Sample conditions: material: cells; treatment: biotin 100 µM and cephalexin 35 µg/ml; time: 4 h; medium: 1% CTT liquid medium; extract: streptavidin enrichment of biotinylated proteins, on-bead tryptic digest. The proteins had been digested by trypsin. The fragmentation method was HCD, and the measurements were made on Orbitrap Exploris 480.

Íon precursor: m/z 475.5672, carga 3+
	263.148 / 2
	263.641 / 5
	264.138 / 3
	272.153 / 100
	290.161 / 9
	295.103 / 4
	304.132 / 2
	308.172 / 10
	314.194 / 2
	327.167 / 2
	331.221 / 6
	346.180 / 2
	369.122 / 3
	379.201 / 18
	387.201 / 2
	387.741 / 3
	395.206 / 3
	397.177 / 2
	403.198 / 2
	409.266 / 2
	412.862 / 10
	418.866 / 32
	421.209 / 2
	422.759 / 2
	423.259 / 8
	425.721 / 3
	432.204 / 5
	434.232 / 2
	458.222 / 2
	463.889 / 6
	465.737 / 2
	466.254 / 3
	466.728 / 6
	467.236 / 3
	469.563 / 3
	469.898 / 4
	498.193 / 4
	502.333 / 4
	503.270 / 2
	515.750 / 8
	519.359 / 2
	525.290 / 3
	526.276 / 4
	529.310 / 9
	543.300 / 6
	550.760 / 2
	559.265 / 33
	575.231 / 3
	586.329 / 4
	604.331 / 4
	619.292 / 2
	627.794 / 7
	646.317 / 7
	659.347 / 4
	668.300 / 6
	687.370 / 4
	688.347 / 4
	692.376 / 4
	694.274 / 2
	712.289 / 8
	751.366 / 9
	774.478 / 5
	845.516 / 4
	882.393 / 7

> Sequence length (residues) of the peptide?
Its length is 13 residues.

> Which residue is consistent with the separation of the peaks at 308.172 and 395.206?
Spacing 87.034 -> serine (S), residue mass 87.032.

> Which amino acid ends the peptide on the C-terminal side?
That is arginine (R).

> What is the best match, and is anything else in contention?
GLHSTGDVDPDRR (confidence 99%)

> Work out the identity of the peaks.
{"331.22": "y2", "543.30": "y4", "272.15": "y4++", "379.20": "y6++", "515.75": "y9++", "559.27": "y10++", "627.79": "y11++", "418.87": "y11+++", "308.17": "b3", "395.21": "b4", "668.30": "b7", "882.39": "b9", "314.19": "y2-NH3", "525.29": "y4-H2O", "526.28": "y4-NH3", "263.15": "y4-H2O++", "263.64": "y4-NH3++", "290.16": "b3-H2O", "469.56": "parent-H2O+++", "469.90": "parent-H2O+++ M+1"}